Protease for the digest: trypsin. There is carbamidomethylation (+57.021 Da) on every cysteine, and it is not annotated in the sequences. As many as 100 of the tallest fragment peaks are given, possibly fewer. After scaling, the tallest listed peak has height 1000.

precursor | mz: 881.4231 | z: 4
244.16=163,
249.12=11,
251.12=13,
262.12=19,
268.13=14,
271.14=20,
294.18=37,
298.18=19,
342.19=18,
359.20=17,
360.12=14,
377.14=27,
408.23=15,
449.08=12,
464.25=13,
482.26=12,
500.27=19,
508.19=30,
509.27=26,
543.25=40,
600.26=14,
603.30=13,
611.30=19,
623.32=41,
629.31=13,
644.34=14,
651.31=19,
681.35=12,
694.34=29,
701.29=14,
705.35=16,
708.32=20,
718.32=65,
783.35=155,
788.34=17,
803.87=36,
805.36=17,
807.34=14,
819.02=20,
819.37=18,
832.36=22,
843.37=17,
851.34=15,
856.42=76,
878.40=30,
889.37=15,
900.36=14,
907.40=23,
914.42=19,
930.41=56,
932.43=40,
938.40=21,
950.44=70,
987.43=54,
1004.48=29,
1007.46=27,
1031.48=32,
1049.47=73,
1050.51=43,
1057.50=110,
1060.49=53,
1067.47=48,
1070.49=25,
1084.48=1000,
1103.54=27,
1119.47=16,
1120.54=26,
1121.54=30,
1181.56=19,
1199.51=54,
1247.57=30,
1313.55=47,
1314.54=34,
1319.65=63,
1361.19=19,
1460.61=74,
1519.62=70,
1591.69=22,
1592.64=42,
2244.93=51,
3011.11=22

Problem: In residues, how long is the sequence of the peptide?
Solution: 31 amino acid residues.

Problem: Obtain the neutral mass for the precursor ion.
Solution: A neutral mass of 3521.663 Da follows from (m/z − 1.00728) × 4.

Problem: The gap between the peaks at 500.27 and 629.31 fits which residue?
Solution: Observed 129.04, residue mass 129.04, matched to glutamate (E).

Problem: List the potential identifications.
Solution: ELKEETGYVAQALTTSPIMFNDPGFCNTNFK (0.99)

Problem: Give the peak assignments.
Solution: 1084.48 is y9; 783.35 is y6; 1460.61 is y12; 950.44 is b8; 718.32 is internal PIMFND; 1319.65 is b12; 930.41 is y7; 1199.51 is y10; 987.43 is y8; 1067.47 is y9-NH3; 1313.55 is y11; 623.32 is y5; 932.43 is b8-H2O; 294.18 is y2; 1121.54 is b10 isotope; 508.19 is internal MFND; 377.14 is internal FND; 1103.54 is b10-NH3; 1120.54 is b10; 509.27 is y4; 1591.69 is y13; 271.14 is internal AQA; 611.30 is b5-H2O; 298.18 is internal SPI; 651.31 is b12-H2O(2+); 500.27 is b4; 342.19 is internal PIM; 408.23 is y3; 600.26 is y10(2+); 629.31 is b5; 482.26 is b4-H2O

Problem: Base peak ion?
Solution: For m/z 1084.48, the assignment is y9: the last 9 residues (PGFCNTNFK), charge 1+.

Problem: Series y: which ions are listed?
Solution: y2, y3, y4, y5, y6, y7, y8, y9, y10, y11, y12 and y13.